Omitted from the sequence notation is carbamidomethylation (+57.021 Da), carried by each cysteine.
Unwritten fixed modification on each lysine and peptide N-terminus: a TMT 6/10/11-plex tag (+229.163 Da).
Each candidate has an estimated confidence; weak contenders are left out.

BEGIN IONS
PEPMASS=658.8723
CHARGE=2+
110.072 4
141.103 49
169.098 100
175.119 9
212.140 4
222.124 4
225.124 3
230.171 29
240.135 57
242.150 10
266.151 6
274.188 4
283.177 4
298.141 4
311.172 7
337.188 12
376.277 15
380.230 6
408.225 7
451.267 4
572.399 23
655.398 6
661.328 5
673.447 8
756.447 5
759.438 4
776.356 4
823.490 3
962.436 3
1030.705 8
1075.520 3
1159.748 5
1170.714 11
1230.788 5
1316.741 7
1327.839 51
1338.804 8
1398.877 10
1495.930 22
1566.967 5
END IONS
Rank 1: AAADGVLSEVR
Probability correct: 0.90
Modifications: only the fixed ones | Mass error: +0.1 ppm | Explained intensity: 10% | From protein: Programmed cell death protein 7 (PDCD7, Q8N8D1)
Fragment matches: y1 = 175.119, whole tag = 230.171, y2 = 274.188, y7 = 759.438, precursor = 1316.741

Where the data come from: Biological source: Homo sapiens. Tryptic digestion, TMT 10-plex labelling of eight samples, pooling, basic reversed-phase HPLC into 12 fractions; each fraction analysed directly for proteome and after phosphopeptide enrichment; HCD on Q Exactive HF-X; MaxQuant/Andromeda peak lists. The sample: strain: iPSC line with NKX2-1 GFP and SFTPC tdTomato reporters; material: iPSC-derived alveolar epithelial type 2 cells; genotype: doxycycline-inducible KRAS G12D in AAVS1; extract: whole proteome; tmt mix: doxycycline vs vehicle. The proteins were cleaved with trypsin. Instrument of acquisition: Q Exactive HF-X. The peak lists were processed by MaxQuant, which moves fragments of known charge to their 1+ m/z.